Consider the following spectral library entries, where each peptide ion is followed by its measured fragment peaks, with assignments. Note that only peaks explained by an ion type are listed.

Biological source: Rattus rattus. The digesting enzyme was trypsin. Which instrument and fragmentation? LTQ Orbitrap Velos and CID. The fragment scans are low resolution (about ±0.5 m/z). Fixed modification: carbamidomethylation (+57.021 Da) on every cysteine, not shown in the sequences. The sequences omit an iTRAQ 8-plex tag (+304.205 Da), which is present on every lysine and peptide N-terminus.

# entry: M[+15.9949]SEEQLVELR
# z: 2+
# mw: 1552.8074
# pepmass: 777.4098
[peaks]
288.3/68 y2+
417.3/19 y3+
452.3/30 b1+
886.6/39 y7+
887.6/16 y7+ isotope
1102.6/100 y9+
1103.6/43 y9+ isotope
1137.6/18 b7+
1248.7/16 b8-H2O+
1249.6/58 b8-NH3+
1250.6/30 b8-NH3+ isotope
1266.7/55 b8+
1267.6/24 b8+ isotope
How sure: 0.99

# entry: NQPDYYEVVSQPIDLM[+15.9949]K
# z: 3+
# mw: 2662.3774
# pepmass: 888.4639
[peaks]
451.4/8 y1+
518.9/27 y6++
547.3/19 b2+
598.4/10 y2+
607.8/20 b7++
657.5/46 b8++
707.2/24 b9++
711.5/9 y3+
750.7/11 b10++
826.5/17 y4+
827.6/5 y4+ isotope
922.5/15 b5+ or y5-NH3+
1036.7/100 y6+
1037.6/51 y6+ isotope
1085.6/6 b6+
1164.8/5 y7+
1214.6/34 b7+
1215.6/18 b7+ isotope
1251.7/11 y8+
1252.7/5 y8+ isotope
1313.6/20 b8+
1314.6/13 b8+ isotope
1412.7/13 b9+
1413.7/8 b9+ isotope
1627.7/16 b11+
1628.8/11 b11+ isotope
How sure: 0.99

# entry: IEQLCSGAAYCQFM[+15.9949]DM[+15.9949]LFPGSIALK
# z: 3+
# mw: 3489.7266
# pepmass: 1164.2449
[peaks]
451.3/9 y1+
635.5/11 y3+
788.7/9 b4+
948.6/8 b5+
989.8/100 y7+
990.8/35 y7+ isotope
1129.2/6 y16++
1136.8/26 y8+
1137.8/10 y8+ isotope
1178.4/15 b17++
1234.7/24 b9+
1235.7/9 b9+ isotope
1251.9/56 b18++
1396.8/5 y10+
1397.7/21 b10+
1398.7/13 b10+ isotope
1419.8/11 b22-H2O++
1429.0/6 b22++
1521.1/22 b24++
1557.8/12 b11+
1558.9/8 b11+ isotope
How sure: 0.99

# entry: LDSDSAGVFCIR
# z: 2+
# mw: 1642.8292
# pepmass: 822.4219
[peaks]
390.4/7 a1+
418.4/33 b1+
533.4/71 b2+
534.3/13 b2+ isotope
595.4/10 y4+
620.4/6 b3+
694.5/5 y5+
734.6/6 y6-NH3+
735.5/54 b4+
736.5/14 b4+ isotope
751.5/16 y6+
752.6/8 y6+ isotope
893.7/8 b6+
909.6/100 y8+
910.6/38 y8+ isotope
950.5/12 b7+
1021.7/5 a8+
1024.6/10 y9+
1049.7/14 b8+
1050.7/5 b8+ isotope
1111.6/78 y10+
1112.6/47 y10+ isotope
1196.7/7 b9+
1226.7/41 y11+
1227.6/23 y11+ isotope
How sure: 0.99

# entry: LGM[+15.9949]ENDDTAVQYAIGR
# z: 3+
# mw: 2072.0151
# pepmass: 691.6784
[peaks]
232.2/19 y2+
345.4/25 y3+
404.0/5 y7++
416.4/24 y4+
417.4/5 y4+ isotope
418.5/12 b1+
579.4/51 y5+
580.5/17 y5+ isotope
590.0/39 b8-H2O++
599.1/37 b8++
625.6/100 b9-H2O++
634.5/23 b9++
707.5/53 y6+
708.5/20 y6+ isotope
747.9/6 b11++
806.6/32 y7+
807.6/13 y7+ isotope
829.7/73 b12++
856.2/6 b13-H2O++
865.3/72 b13++
877.6/10 y8+
878.6/6 y8+ isotope
921.8/43 b14++
1267.6/12 b9+
1268.6/6 b9+ isotope
1366.7/7 b10+
1367.7/5 b10+ isotope
How sure: 0.99